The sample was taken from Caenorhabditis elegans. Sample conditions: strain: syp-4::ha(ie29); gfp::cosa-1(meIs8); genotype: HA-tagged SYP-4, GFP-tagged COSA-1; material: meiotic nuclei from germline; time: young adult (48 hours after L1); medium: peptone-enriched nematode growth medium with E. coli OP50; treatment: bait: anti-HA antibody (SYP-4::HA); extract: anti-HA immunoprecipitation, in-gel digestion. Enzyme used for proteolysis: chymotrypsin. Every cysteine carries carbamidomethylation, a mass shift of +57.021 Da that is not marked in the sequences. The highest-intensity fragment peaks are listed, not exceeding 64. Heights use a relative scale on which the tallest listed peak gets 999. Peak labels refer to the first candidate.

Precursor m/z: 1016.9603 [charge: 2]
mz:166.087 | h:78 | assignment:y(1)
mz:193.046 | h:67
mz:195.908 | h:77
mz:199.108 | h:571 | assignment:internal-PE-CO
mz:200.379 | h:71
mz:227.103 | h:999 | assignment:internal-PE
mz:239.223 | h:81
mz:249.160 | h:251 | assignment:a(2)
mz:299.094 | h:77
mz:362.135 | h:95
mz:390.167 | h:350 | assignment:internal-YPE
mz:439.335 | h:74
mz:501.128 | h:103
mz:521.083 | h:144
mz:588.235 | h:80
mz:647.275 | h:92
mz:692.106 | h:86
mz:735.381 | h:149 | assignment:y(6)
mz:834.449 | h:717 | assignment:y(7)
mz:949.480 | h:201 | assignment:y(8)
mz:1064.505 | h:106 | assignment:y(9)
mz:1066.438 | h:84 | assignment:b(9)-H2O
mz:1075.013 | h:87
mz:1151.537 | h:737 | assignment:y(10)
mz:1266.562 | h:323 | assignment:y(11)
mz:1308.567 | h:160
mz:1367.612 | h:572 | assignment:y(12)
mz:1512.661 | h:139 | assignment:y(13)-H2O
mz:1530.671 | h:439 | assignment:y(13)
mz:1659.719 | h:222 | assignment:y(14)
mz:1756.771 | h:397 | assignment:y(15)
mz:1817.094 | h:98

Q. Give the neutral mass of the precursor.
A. From (m/z − 1.00728) × 2 we get 2031.906 Da.

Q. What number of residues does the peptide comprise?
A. The peptide is 17 residues long.

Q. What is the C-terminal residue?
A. F (phenylalanine).

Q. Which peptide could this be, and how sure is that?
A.
* IYPEYTDSDDVRNIEGF [confident, 99%]

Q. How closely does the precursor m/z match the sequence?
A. From the calculated m/z, 1016.9604, an error of -0.1 ppm follows.